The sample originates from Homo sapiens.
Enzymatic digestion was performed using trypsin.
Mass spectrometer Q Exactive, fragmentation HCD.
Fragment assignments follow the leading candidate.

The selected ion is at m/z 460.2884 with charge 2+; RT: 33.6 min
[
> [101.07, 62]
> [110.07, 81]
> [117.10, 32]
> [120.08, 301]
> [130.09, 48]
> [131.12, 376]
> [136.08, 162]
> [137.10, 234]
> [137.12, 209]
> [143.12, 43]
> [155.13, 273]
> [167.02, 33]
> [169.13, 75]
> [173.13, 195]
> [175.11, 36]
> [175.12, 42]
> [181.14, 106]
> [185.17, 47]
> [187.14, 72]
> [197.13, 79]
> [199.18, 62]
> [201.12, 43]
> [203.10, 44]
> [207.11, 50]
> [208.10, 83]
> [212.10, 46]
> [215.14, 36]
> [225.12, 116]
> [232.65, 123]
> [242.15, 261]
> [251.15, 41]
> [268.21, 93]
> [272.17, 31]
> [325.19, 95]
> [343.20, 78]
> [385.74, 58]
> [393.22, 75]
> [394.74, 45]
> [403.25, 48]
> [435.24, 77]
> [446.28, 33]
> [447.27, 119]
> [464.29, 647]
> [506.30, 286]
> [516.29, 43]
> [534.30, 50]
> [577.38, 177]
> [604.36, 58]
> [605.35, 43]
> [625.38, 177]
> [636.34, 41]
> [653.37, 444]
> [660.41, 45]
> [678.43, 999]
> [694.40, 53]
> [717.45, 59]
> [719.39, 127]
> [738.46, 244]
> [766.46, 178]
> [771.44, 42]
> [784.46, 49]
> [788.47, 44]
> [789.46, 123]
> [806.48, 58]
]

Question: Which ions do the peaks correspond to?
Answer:
- 181.14: y1+
- 464.29: y4+
- 232.65: y4++
- 577.38: y5+
- 678.43: y6+
- 242.15: b2+
- 343.20: b3+
- 251.15: y2-NH3+
- 446.28: y4-H2O+
- 447.27: y4-NH3+
- 660.41: y6-H2O+
- 788.47: y7-H2O+
- 789.46: y7-NH3+
- 394.74: y7-H2O++
- 225.12: b2-NH3+
- 325.19: b3-H2O+
- 101.07: imm Q

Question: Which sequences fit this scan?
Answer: LQTLPVSR(+6)
Conf.: almost certain

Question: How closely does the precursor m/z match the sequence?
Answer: The m/z calculates to 460.2870, so the error is +3.1 ppm.

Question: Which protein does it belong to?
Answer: Man(5)GlcNAc(2)-PP-dolichol translocation protein RFT1 (RFT1, Q96AA3), residues 213 to 220.